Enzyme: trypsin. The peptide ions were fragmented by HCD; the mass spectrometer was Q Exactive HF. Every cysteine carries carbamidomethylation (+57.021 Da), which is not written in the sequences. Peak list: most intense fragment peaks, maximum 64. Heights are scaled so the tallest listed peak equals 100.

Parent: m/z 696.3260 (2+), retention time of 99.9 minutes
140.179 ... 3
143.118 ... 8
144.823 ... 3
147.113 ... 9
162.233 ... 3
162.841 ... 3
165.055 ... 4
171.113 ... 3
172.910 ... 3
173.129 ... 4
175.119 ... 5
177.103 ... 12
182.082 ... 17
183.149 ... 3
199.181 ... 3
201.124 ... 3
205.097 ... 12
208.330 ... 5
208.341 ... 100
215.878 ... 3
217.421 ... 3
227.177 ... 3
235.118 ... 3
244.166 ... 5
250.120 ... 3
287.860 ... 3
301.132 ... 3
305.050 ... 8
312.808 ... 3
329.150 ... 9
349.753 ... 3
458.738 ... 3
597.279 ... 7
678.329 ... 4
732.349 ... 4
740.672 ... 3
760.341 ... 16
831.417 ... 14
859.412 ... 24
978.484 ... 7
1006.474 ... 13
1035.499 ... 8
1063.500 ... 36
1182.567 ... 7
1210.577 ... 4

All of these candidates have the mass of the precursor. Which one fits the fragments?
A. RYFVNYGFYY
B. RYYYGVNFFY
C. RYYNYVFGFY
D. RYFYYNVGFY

Option C. Ion matches (b and y): 2 for A, 4 for B, 8 for C and 5 for D.

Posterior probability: 99%
Identified fragments: y1 182.082 | y2 329.150 | b4 597.279 | b5 760.341 | b6 859.412 | b7 1006.474 | b8 1063.500 | b9 1210.577 | a5 732.349 | a6 831.417 | a7 978.484 | a8 1035.499 | a9 1182.567